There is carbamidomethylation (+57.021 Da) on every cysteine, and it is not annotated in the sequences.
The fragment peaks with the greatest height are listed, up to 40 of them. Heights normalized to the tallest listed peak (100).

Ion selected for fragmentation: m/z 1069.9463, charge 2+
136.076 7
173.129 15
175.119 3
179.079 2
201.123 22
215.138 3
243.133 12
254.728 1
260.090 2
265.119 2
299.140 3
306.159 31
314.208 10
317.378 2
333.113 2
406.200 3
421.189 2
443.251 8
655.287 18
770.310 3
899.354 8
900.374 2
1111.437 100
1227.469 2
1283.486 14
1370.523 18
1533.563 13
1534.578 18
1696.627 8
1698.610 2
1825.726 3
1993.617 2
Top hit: TVLEYYSGDPDEDAYDMR [very strong]
PTMs: none; Share of listed intensity explained: 93%; Backbone bonds with an ion: 13 of 17; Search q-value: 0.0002
Ions assigned:
Y immonium: 136.076
a2: 173.129
y1: 175.119
b2: 201.123
int(LE-CO): 215.138
int(LE): 243.133
int(SGD): 260.090
y2: 306.159
b3: 314.208
int(LEY): 406.200
y3: 421.189
b4: 443.251
y5: 655.287
y6: 770.310
y7: 899.354
y9: 1111.437
y11: 1283.486
y12: 1370.523
y13: 1533.563
y13 iso1: 1534.578
y14: 1696.627

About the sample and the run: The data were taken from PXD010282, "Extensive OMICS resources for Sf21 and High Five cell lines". The study covers Spodoptera frugiperda and Trichoplusia ni. Digested with trypsin. These are deconvoluted peaks, so an ion of higher charge, the precursor included, can appear at its 1+ m/z.